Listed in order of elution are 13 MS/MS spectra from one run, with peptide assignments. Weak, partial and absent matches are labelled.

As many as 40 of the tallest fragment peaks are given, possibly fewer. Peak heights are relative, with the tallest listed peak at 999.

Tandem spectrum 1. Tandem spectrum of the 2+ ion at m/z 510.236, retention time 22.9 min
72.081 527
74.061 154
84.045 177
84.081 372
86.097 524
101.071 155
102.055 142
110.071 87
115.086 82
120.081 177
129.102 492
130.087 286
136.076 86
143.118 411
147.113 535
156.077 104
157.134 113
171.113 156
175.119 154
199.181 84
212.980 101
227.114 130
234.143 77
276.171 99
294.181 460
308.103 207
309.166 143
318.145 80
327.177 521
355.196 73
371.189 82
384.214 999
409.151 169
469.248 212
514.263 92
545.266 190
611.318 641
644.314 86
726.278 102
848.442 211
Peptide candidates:
1. TC(+47.98)RPGYFK, 90%
Formula: C44H66N12O14S
Share of listed intensity explained: 49%
Ion assignments: y6²⁺ (384.214) | y5 (611.318) | y1 (147.113) | y1-H2O (129.102) | y2 (294.181) | immonium K-NH3 (84.081) | y1-NH3 (130.087) | immonium F (120.081) | b3 (409.151) | a1 (74.061) | y2-H2O (276.171) | y4 (514.263) | immonium Y (136.076) | int PGY (318.145)

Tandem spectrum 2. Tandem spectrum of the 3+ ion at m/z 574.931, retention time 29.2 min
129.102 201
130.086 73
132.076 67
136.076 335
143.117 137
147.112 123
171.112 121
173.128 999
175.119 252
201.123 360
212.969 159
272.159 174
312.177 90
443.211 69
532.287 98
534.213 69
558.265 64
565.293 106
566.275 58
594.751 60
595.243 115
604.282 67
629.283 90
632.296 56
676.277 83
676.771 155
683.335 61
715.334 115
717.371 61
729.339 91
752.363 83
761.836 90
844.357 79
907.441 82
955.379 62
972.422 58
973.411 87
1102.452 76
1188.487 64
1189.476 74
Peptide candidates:
1. TVAVYSEQ(+0.98)DTGQMHR, 90%
Formula: C71H111N21O27S
Share of listed intensity explained: 63%
Ion assignments: a2 (173.128) | b2 (201.123) | immonium Y (136.076) | y1 (175.119) | b3 (272.159) | y11²⁺ (676.771) | int VA-CO (143.117) | int VA (171.112) | y10²⁺ (595.243) | y6 (729.339) | y13²⁺ (761.836) | y2 (312.177) | y8 (973.411) | y7 (844.357) | y9 (1102.452) | y10 (1189.476) | y3 (443.211)

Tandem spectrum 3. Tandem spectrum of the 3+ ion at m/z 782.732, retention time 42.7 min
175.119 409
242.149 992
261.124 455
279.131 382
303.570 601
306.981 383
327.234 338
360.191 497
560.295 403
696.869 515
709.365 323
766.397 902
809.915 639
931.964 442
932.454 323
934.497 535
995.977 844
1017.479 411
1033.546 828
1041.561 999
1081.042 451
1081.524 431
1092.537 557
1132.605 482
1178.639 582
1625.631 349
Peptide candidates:
1. LAGIEDQSPQQHPSEQIQAIR via the M+1 peak, 90%
Formula: C99H161N31O35
Share of listed intensity explained: 41%
Ion assignments: y9 (1041.561) | b3 (242.149) | y13²⁺ (766.397) | y17²⁺ (995.977) | y14²⁺ (809.915) | y10 (1178.639) | y19²⁺ (1081.042) | y1 (175.119)

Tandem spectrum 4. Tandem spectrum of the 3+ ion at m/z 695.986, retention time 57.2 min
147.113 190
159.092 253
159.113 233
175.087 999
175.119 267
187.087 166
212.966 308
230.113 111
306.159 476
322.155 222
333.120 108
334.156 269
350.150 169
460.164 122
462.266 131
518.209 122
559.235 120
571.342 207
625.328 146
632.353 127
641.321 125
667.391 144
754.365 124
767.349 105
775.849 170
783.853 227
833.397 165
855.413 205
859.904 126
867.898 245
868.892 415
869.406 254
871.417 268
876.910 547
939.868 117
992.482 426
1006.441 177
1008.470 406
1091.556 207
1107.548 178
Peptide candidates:
1. FWSVDDTQVH(+15.99)TEYSSLR, 50%
2. FW(+15.99)SVDDTQVHTEYSSLR, 15%
The fragments leave the site open.
Ion assignments (best match): y15²⁺ (876.910) | a2 (306.159) | y8 (1008.470) | b2 (334.156) | y1 (175.119) | immonium W (159.092) | y15-H2O²⁺ (867.898) | y13²⁺ (783.853) | y7 (855.413) | y9 (1107.548) | y14²⁺ (833.397) | y5 (625.328) | y4 (462.266) | y6 (754.365) | int DDTQ (460.164)

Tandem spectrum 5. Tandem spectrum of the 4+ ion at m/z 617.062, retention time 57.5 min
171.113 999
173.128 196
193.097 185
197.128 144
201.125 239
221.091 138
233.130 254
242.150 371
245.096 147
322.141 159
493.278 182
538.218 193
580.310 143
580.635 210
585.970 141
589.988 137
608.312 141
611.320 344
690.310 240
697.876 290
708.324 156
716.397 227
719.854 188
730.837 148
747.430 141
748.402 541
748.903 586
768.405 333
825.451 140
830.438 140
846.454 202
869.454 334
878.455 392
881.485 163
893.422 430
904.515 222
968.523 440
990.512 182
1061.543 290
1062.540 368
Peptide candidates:
1. AVTGYTDPYTGQQISLFQAM(+15.99)KK via the M+2 peak, 90%
Formula: C110H171N27O35S
Share of listed intensity explained: 62%
Ion assignments: b2 (171.113) | y13²⁺+i (748.903) | y13²⁺ (748.402) | y8 (968.523) | y15²⁺ (878.455) | int QI (242.150) | y15-H2O²⁺ (869.454) | y6 (768.405) | y12²⁺ (697.876) | b7-H2O (690.310) | int VT (201.125) | y13-CH4SO²⁺ (716.397) | y15-CH4SO²⁺ (846.454) | int VT-CO (173.128) | int GY-CO (193.097) | y4 (493.278) | y7 (881.485) | int TGY (322.141) | b7 (708.324) | y15³⁺ (585.970) | int GY (221.091)

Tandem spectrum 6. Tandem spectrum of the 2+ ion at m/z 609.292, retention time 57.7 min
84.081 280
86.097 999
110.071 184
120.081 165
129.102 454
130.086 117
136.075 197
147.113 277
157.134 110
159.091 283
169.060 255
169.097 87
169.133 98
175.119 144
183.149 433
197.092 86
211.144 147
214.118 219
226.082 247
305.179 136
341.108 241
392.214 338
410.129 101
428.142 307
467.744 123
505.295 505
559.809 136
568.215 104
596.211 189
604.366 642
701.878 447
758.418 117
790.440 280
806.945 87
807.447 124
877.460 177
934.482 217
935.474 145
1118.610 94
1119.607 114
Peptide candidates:
1. AD(-18.01)GDSWVLSGTK, 85%
Formula: C53H80N14O19
Share of listed intensity explained: 60%
Ion assignments: immonium L/I (86.097) | y6 (604.366) | y5 (505.295) | y1-H2O (129.102) | y4 (392.214) | b5 (428.142) | immonium W (159.091) | immonium K-NH3 (84.081) | y7 (790.440) | y1 (147.113) | b2 (169.060) | b3 (226.082) | b4 (341.108) | b6-H2O (596.211) | y3 (305.179) | y1-NH3 (130.086) | b5-H2O (410.129)

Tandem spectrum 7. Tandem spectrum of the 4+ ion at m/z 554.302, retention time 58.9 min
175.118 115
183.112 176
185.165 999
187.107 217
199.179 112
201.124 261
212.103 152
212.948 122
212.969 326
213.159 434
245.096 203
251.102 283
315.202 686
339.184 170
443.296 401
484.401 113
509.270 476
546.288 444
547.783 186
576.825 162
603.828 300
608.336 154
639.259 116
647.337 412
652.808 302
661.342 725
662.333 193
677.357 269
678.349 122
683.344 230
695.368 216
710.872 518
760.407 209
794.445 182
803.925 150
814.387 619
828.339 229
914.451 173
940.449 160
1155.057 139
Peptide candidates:
1. VPTPNVSVVDLTC(+47.98)RLEKPAK, 35%
Ion assignments: y11²⁺ (661.342) | y3 (315.202) | y12²⁺ (710.872) | b5 (509.270) | y4 (443.296) | y10²⁺ (603.828) | b7-H2O (677.357) | y2-NH3 (201.124) | int VS (187.107) | b7 (695.368) | y13²⁺ (760.407) | b8 (794.445) | b6 (608.336) | int PN (212.103) | y14²⁺ (803.925) | b7-NH3 (678.349)

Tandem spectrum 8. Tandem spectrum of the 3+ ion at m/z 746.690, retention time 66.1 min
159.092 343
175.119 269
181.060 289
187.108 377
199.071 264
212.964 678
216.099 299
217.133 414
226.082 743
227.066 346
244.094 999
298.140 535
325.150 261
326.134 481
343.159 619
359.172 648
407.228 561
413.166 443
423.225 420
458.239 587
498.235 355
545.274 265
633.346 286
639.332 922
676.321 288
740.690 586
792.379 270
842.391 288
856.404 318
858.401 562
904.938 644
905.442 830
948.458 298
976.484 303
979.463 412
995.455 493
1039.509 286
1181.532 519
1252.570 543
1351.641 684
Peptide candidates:
1. QDVSPFNVVAWHGNYTP(+15.99)YK, 30%
2. QDVSPFNVVAW(+15.99)HGNYTPYK, 20%
3. QDVSPFNVVAWH(+15.99)GNYTPYK, 20%
The fragments leave the site open.
Ion assignments (best match): b2 (244.094) | y15²⁺+i (905.442) | b2-H2O (226.082) | y11 (1351.641) | int PFN (359.172) | y15²⁺ (904.938) | b3 (343.159) | int PFNV (458.239) | prec-H2O³⁺ (740.690) | y7 (858.401) | y10 (1252.570) | y9 (1181.532) | y8 (995.455) | b3-NH3 (326.134) | b4-NH3 (413.166) | y3 (423.225) | int VS (187.108) | y8²⁺ (498.235) | b2-NH3 (227.066) | immonium W (159.092) | y14²⁺ (856.404) | a2 (216.099) | y16²⁺ (948.458) | y11²⁺ (676.321) | b10-H2O (1039.509) | b3-H2O (325.150)

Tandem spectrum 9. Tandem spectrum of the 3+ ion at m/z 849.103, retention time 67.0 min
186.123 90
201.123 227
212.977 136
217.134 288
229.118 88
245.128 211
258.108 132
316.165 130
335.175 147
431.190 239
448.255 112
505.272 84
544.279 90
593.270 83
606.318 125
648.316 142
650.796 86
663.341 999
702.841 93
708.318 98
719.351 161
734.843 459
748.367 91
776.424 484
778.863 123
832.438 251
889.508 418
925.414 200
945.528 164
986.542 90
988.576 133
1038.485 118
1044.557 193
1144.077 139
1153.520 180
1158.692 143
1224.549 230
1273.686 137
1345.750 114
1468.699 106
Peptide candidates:
1. AADPTFAM(+15.99)GHAIAN(+0.98)GLVLIGTGSSVR via the M+2 peak, 90%
Formula: C110H179N31O36S
Share of listed intensity explained: 35%
Ion assignments: y7 (663.341) | y8 (776.424) | y9 (889.508) | y12 (1158.692) | y10 (988.576) | b3 (258.108) | y6 (606.318) | y4 (448.255) | y5 (505.272)

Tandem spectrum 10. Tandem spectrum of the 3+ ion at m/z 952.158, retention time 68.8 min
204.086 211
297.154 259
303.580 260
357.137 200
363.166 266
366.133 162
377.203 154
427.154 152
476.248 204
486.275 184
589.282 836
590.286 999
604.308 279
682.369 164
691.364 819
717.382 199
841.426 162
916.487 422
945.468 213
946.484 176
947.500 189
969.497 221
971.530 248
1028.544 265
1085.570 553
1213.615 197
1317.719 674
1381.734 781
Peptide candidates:
1. SFQLQLQAPSGDTVPAQGGPPM(+15.99)TQLLR via the M+1 peak, 85%
Formula: C124H201N35O40S
Share of listed intensity explained: 63%
Ion assignments: y13²⁺ (691.364) | y13 (1381.734) | y13-CH4SO (1317.719) | y10 (1085.570) | b8 (916.487) | b5 (604.308) | b3 (363.166) | y9 (1028.544) | int QAP (297.154) | y8 (971.530) | y19²⁺ (969.497) | b4 (476.248) | int PSGD (357.137) | b6 (717.382) | y11 (1213.615) | y8²⁺ (486.275) | y13-H2O²⁺ (682.369)

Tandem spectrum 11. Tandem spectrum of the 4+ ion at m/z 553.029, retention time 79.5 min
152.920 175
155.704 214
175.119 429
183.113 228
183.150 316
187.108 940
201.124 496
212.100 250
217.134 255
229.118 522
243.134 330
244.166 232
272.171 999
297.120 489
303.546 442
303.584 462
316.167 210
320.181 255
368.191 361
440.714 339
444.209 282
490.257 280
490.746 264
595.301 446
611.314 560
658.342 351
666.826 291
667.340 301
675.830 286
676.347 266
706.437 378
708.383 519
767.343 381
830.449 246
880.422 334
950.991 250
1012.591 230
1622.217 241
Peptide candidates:
1. DVQTPFAVELEVLDNHEPR via the M+1 peak, 90%
Formula: C97H150N26O33
Share of listed intensity explained: 38%
Ion assignments: y2 (272.171) | a2 (187.108) | y10²⁺ (611.314) | y1 (175.119) | y6 (767.343) | y7²⁺ (440.714) | y7 (880.422) | y11-H2O²⁺ (666.826) | y11²⁺ (675.830) | b4 (444.209) | y8²⁺ (490.257) | int PFA (316.167)

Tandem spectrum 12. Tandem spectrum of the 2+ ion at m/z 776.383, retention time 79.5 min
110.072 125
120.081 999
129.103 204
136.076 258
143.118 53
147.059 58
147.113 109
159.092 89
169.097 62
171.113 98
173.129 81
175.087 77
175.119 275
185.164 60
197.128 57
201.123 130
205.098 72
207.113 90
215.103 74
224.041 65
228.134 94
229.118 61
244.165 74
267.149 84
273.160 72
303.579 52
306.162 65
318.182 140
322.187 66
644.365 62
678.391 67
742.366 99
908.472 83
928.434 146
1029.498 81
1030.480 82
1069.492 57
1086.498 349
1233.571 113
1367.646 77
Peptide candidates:
1. LGFFGTGEC(+71.04)FVFR via the M+1 peak, 90%
Formula: C74H103N17O18S
Share of listed intensity explained: 51%
Ion assignments: immonium F (120.081) | y9 (1086.498) | y1 (175.119) | y7 (928.434) | b3 (318.182) | y10 (1233.571) | y5 (742.366) | b2 (171.113) | y8 (1029.498) | int GF (205.098) | y2 (322.187) | y9-NH3 (1069.492) | a2 (143.118)

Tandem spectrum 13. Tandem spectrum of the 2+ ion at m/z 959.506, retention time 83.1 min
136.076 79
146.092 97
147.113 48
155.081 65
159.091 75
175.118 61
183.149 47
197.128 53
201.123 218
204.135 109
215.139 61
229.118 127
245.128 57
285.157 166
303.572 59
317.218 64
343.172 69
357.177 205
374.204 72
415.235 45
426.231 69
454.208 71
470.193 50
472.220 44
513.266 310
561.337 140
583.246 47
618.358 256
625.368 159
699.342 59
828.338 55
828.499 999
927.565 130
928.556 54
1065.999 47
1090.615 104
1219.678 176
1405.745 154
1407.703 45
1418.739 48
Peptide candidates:
1. DIQK(+27.99)WEYVPLGPFLGK, 90%
Formula: C93H136N20O24
Share of listed intensity explained: 82%
Ion assignments: y8 (828.499) | b4 (513.266) | y6 (618.358) | a2 (201.123) | b3 (357.177) | y11 (1219.678) | int QK(+27.99) (285.157) | int PLGPFL (625.368) | y12 (1405.745) | y5 (561.337) | y9 (927.565) | b2 (229.118) | y2 (204.135) | y10 (1090.615) | immonium Y (136.076) | immonium W (159.091) | int K(+27.99)WE-H2O (454.208) | int GP (155.081) | y3 (317.218) | b5 (699.342) | int PF (245.128) | int VP (197.128) | y1 (147.113) | int LGPF (415.235) | int K(+27.99)WE (472.220)

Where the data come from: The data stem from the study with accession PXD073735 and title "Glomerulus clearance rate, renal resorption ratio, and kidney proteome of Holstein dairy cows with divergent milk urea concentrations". The sample was prepared from Bos taurus. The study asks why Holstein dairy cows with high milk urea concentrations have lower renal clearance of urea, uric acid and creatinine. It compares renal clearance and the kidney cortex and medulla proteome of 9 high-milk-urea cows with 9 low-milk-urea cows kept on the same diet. Sample details: strain: German Holstein; material: kidney cortex and medulla; medium: total mixed ration, 15% crude protein. Protease used: trypsin. The peptides were measured on Q Exactive HF.